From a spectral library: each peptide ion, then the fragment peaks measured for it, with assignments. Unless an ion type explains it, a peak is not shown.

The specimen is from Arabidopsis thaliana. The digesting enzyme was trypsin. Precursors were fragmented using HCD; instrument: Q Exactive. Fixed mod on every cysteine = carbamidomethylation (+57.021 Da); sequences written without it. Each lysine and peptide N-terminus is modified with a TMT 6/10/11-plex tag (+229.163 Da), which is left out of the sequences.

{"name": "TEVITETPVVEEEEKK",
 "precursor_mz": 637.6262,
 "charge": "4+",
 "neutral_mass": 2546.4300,
 "m_z": [230.174, 367.276, 376.282, 460.268, 496.322, 559.336, 560.843, 625.367, 625.864, 672.423, 674.901, 675.404, 724.435, 763.954, 772.960, 902.518, 903.515],
 "intensity": [999, 90, 645, 308, 116, 634, 246, 287, 322, 392, 578, 754, 84, 81, 304, 194, 204],
 "label": ["cleaved tag", "y2(2+)", "y1", "b2", "y4(2+)", "b3", "y5(2+)", "y6(2+)", "y6(2+) iso1", "b4", "y7(2+)", "y7(2+) iso1", "y8(2+)", "y9-H2O(2+)", "y9(2+)", "b6", "b6 iso1"]}
Reliability: 99%

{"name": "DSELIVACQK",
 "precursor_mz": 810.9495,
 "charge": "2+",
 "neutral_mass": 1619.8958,
 "m_z": [133.043, 230.169, 330.161, 345.196, 376.273, 404.233, 432.225, 487.304, 504.333, 533.276, 543.252, 561.269, 646.359, 664.361, 674.352, 735.398, 759.443, 787.436, 801.939, 802.441, 834.467, 886.504, 929.536, 947.548, 957.539, 1117.566, 1189.683, 1245.630, 1246.617, 1276.702],
 "intensity": [36, 999, 36, 344, 335, 93, 158, 39, 183, 205, 36, 870, 255, 399, 917, 654, 140, 936, 57, 137, 597, 512, 45, 237, 232, 77, 35, 54, 46, 142],
 "label": ["imm C(cam)", "cleaved tag", "SEL internal", "b1", "y1", "a2", "b2", "y2-NH3", "y2", "a3", "b3-H2O", "b3", "y3-H2O", "y3", "b4", "y4", "a5", "b5", "parent-H2O(2+)", "parent-NH3(2+)", "y5", "b6", "a7", "y6", "b7", "b8", "y8", "b9", "b9 iso1", "y9"]}
Reliability: 99%

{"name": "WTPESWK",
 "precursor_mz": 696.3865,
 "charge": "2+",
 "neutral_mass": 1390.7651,
 "m_z": [159.091, 230.169, 314.133, 376.274, 388.252, 416.247, 489.300, 517.297, 562.356, 586.347, 649.383, 743.391, 830.416, 875.476, 976.520],
 "intensity": [31, 999, 28, 305, 99, 211, 44, 171, 72, 33, 108, 38, 27, 174, 52],
 "label": ["imm W", "cleaved tag", "PES internal", "y1", "a1", "b1", "a2", "b2", "y2", "a3", "y3", "b4", "b5", "y5", "y6"]}
Reliability: 99%

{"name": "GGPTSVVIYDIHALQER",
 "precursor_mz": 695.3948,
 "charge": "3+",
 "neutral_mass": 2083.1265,
 "m_z": [110.073, 136.078, 175.122, 209.108, 230.174, 279.102, 322.194, 344.216, 377.211, 524.312, 542.324, 545.312, 601.366, 611.343, 616.352, 629.356, 700.434, 710.419, 728.427, 753.409, 827.496, 866.498, 940.578, 941.593, 963.527, 981.530, 982.533, 1144.603, 1218.696, 1257.688],
 "intensity": [864, 696, 360, 136, 835, 122, 108, 134, 255, 107, 152, 202, 105, 421, 557, 999, 248, 142, 957, 431, 614, 289, 136, 118, 257, 245, 272, 272, 138, 113],
 "label": ["imm H", "imm Y", "y1", "HA internal", "cleaved tag", "YD internal", "IHA internal", "b2", "y6(2+)", "b4-H2O", "b4", "y4", "a5", "b5-H2O", "y5", "b5", "a6", "b6-H2O", "b6", "y6", "b7", "y7", "b8", "b8 iso1", "y8-H2O", "y8", "y8 iso1", "y9", "b10", "y10"]}
Reliability: 99%